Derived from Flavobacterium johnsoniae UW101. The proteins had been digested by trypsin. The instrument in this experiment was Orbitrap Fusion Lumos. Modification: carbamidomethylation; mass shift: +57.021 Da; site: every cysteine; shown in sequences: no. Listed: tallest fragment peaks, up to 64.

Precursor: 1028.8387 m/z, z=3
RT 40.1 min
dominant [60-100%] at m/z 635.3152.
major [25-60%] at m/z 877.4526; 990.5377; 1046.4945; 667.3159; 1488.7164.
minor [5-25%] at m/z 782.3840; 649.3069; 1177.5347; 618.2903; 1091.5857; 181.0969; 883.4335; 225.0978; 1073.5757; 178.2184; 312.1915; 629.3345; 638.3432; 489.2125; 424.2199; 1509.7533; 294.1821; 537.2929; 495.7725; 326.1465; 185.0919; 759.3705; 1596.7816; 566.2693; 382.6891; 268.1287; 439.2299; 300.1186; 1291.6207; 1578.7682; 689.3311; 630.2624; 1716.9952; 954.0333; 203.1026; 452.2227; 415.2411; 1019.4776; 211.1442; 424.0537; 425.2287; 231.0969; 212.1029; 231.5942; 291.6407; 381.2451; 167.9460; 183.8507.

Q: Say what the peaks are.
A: 424.2199 = y3, 635.3152 = y5, 782.3840 = y6, 883.4335 = y7, 1046.4945 = y8, 1177.5347 = y9, 1488.7164 = y12, 225.0978 = b2, 452.2227 = b4, 566.2693 = b5, 667.3159 = b6, 382.6891 = b7++, 877.4526 = b8, 439.2299 = b8++, 990.5377 = b9, 495.7725 = b9++, 1091.5857 = b10, 1509.7533 = b14, 1596.7816 = b15, 618.2903 = y5-NH3, 649.3069 = b6-H2O, 1073.5757 = b10-H2O, 537.2929 = b10-H2O++, 638.3432 = b12-H2O++, 1578.7682 = b15-H2O, 185.0919 = internal SP, 203.1026 = internal TT, 211.1442 = internal PL, 212.1029 = internal PN, 231.0969 = internal TE, 294.1821 = internal TPL-H2O, 312.1915 = internal TPL, 326.1465 = internal PNN, 489.2125 = internal PNNY

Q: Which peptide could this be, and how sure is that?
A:
1. HSLNNTPLLTTTESSPTLMYTFPNNYK, probability 0.99

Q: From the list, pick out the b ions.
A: b2, b4, b5, b6, b7, b8, b9, b10, b14 and b15.

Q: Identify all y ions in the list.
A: y3, y5, y6, y7, y8, y9 and y12.

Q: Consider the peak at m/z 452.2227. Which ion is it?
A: m/z 452.2227: b4, the first 4 residues (HSLN), charge 1+.

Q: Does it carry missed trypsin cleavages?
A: Zero.